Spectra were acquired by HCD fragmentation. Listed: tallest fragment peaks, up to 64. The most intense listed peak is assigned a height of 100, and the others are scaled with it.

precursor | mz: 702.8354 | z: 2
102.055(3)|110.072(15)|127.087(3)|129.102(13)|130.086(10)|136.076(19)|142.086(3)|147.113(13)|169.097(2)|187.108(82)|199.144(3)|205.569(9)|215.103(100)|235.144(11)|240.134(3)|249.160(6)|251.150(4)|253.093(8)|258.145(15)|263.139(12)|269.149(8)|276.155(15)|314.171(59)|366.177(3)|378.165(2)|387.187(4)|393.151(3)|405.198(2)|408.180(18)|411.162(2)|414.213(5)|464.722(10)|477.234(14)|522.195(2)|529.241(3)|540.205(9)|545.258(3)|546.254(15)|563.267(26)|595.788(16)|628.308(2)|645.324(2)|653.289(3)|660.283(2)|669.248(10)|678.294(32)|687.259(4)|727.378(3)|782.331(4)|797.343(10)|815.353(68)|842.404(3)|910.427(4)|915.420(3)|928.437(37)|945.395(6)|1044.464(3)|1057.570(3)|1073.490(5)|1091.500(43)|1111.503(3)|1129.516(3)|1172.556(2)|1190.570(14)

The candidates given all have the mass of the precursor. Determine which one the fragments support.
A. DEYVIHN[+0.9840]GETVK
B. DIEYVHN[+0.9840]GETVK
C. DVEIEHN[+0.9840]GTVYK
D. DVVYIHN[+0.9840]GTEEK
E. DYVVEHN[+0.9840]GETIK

D: DVVYIHN[+0.9840]GTEEK. The number of matched b and y ions is 2 for A, 2 for B, 5 for C, 20 for D and 6 for E.

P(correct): 0.99
Peak identities:
102.055,imm. E
110.072,imm. H
129.102,y1-18
130.086,y1-17
136.076,imm. Y
147.113,y1
187.108,a2
199.144,int. VV
215.103,b2
235.144,int. VY-28
251.150,int. IH
253.093,int. HN[+0.9840]
258.145,y2-18
263.139,int. VY
276.155,y2
314.171,b3
366.177,int. IHN[+0.9840]
387.187,y3-18
405.198,y3
408.180,y7^2
411.162,int. HN[+0.9840]GT
414.213,int. YIH
464.722,y8^2
477.234,b4
529.241,int. YIHN[+0.9840]
545.258,y5-18
546.254,y9^2
563.267,y5
595.788,y10^2
645.324,y11^2
660.283,y6-18
678.294,y6
727.378,b6
797.343,y7-18
815.353,y7
842.404,b7
910.427,y8-18
928.437,y8
1073.490,y9-18
1091.500,y9
1111.503,b10-18
1129.516,b10
1172.556,y10-18
1190.570,y10